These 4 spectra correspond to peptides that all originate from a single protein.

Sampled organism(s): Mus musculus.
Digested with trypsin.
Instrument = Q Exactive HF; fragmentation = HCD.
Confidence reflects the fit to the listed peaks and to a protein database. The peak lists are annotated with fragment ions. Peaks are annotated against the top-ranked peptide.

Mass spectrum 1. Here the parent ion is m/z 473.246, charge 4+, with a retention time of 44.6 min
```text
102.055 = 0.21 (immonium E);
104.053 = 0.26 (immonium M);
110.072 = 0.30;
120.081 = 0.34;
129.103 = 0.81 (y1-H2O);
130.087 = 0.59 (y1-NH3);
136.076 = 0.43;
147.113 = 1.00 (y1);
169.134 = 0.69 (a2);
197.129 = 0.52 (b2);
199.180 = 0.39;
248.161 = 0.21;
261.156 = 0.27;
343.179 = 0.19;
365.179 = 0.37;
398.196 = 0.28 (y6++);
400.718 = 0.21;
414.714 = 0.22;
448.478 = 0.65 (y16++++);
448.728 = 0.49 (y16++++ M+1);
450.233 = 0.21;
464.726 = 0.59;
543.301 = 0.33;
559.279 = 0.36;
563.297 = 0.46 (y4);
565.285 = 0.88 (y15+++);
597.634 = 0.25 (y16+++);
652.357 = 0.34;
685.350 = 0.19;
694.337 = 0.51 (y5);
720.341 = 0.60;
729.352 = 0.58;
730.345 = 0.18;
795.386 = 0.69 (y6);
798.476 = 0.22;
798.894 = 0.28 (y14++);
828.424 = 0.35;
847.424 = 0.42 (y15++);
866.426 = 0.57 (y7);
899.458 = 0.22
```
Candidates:
1. VPPATRSDTVATMMREK, high

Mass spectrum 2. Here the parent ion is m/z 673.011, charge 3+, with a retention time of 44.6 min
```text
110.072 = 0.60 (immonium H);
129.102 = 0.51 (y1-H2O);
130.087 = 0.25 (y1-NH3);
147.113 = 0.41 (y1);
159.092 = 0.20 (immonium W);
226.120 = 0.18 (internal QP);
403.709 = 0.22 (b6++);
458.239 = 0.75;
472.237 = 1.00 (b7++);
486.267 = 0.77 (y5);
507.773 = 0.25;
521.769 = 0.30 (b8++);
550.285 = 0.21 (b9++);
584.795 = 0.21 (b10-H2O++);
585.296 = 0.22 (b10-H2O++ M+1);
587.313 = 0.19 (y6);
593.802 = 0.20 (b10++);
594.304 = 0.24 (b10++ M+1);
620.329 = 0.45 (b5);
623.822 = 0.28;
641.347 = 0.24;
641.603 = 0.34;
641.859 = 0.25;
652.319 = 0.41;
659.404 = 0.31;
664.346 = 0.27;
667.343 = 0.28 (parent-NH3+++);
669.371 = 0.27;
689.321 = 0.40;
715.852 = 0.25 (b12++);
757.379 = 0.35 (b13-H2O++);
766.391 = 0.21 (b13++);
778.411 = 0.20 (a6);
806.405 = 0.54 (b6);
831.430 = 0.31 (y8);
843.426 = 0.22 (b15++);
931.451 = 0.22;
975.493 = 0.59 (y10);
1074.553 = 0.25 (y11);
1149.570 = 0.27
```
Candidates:
1. RTQPHWHVGSPFTPGANK, high

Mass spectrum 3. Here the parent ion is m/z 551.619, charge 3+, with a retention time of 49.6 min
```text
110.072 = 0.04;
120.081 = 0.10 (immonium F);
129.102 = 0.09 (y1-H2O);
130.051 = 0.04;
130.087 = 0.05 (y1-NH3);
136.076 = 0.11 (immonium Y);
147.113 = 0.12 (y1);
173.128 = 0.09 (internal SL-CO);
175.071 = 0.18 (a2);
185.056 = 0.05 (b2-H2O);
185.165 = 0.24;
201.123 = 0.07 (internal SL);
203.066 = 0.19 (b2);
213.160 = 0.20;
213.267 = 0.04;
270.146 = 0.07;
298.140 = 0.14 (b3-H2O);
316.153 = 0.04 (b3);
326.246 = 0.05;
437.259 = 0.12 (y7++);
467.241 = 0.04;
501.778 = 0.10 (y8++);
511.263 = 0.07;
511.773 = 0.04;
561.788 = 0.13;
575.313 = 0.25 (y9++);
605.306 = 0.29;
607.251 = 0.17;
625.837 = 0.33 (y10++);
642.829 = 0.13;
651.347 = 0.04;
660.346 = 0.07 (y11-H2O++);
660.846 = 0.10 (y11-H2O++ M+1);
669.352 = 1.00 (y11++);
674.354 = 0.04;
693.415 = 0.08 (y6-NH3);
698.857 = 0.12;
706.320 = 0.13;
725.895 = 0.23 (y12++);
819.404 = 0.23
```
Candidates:
1. DSLSTFEYPGPRRK, high

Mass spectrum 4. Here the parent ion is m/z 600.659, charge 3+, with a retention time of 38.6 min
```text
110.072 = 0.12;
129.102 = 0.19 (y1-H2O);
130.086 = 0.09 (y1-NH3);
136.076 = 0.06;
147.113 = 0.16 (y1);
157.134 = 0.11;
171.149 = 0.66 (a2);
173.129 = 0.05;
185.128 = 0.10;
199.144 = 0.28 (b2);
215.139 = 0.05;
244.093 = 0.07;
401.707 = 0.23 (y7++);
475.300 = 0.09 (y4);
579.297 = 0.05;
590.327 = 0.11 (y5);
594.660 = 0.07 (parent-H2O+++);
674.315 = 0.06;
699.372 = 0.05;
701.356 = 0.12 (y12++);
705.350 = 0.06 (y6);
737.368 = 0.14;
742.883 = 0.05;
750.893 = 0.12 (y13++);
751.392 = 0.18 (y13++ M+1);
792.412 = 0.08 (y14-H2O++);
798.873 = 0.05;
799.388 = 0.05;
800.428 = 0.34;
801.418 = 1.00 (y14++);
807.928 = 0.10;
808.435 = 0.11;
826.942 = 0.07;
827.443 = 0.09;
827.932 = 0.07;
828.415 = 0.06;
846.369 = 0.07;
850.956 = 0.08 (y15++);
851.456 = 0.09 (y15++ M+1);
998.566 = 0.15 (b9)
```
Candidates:
1. VVTVTRNLDPDDTARK, high

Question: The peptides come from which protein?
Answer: SH3 and multiple ankyrin repeat domains protein 2 (Shank2, Q80Z38).

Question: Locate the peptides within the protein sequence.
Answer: RTQPHWHVGSPFTPGANK (111-128), DSLSTFEYPGPRRK (129-142), VVTVTRNLDPDDTARK (337-352), VPPATRSDTVATMMREK (558-574).

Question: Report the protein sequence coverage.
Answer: Out of 1476 residues, 65; that is 4%.